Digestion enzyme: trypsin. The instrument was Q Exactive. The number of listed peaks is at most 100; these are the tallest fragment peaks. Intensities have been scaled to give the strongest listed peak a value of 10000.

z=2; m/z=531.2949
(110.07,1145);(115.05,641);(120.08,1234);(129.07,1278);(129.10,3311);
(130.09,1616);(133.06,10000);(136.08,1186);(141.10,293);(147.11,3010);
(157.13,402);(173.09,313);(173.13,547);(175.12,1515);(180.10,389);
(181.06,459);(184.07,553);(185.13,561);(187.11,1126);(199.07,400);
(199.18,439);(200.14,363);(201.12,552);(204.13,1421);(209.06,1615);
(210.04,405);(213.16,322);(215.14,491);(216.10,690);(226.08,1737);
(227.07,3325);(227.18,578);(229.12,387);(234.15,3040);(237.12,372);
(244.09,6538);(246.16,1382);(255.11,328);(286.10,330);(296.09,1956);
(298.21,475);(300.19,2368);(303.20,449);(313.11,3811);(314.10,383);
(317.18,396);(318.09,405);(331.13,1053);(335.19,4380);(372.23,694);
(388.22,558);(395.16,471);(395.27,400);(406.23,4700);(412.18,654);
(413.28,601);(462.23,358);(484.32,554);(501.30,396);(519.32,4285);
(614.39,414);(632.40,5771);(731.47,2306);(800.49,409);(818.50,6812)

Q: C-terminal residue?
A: It is lysine (K).

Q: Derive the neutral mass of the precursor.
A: It comes to 1060.575 Da, via (m/z − 1.00728) × 2.

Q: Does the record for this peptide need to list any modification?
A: Modifications to report: none.

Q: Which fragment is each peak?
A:
147.11,y1
234.15,y2
335.19,y3
406.23,y4
519.32,y5
632.40,y6
731.47,y7
818.50,y8
244.09,b2
331.13,b3
129.10,y1-H2O
130.09,y1-NH3
317.18,y3-H2O
388.22,y4-H2O
501.30,y5-H2O
614.39,y6-H2O
800.49,y8-H2O
226.08,b2-H2O
227.07,b2-NH3
313.11,b3-H2O
314.10,b3-NH3
412.18,b4-H2O
216.10,a2
157.13,int LA-CO
173.09,int AT
185.13,int LA
187.11,int SV
199.18,int LL-CO
213.16,int VL
227.18,int LL
298.21,int LLA
300.19,int SVL
413.28,int SVLL

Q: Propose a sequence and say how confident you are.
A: DQSVLLATSK (99%)

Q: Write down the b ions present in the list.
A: b2 and b3.

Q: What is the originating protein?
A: Ribosomal eL28/Mak16 domain-containing protein (LOC101261128, A0A3Q7GXW8), residues 65 to 74.

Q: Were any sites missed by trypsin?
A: Count: 0.